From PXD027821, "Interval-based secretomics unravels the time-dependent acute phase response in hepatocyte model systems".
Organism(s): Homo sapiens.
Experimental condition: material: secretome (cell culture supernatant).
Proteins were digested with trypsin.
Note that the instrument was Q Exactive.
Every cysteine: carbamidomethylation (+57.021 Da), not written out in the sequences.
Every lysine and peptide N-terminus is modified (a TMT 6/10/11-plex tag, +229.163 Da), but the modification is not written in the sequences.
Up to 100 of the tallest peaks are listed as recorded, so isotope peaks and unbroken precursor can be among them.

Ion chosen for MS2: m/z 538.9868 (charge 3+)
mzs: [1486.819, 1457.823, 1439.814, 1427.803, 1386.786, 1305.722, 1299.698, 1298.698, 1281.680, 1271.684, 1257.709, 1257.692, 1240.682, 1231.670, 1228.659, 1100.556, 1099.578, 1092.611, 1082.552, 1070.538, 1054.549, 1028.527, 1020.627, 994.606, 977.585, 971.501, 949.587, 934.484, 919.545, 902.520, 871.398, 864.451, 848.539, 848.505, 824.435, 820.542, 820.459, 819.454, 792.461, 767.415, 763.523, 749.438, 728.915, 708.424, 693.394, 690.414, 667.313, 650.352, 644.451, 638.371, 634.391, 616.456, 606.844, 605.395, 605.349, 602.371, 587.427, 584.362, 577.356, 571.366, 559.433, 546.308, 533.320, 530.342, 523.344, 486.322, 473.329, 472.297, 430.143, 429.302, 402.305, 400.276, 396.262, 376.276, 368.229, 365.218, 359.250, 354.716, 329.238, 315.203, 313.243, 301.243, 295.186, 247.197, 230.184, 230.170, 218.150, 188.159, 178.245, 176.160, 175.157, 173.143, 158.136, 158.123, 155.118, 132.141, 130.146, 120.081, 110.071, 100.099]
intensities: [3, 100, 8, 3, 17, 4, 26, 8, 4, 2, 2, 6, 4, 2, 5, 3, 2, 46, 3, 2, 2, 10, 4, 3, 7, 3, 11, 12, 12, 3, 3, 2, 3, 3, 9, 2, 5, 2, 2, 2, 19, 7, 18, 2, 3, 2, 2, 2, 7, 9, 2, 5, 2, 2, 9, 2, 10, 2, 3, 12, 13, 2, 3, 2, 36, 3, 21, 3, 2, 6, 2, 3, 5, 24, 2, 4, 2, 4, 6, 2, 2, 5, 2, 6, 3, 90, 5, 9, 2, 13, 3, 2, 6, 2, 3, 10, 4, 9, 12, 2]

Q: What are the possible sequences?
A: KGFGEDFK
Assignment confidence: confident, 99%

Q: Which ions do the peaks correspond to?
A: 120.081 [imm(F)], 130.146 [reporter], 230.170 [tag ion], 359.250 [y1-NH3], 376.276 [y1], 396.262 [b3^2], 523.344 [y2], 559.433 [a1], 587.427 [b1], 616.456 [a2], 638.371 [y3], 644.451 [b2], 763.523 [a3], 767.415 [y4], 820.542 [a4], 824.435 [y5], 848.539 [b4], 949.587 [a5], 971.501 [y6], 977.585 [b5], 1028.527 [y7], 1092.611 [b6]

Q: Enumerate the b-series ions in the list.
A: b1, b2, b3, b4, b5 and b6.

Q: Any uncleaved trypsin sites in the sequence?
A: The peptide has 1, after K1.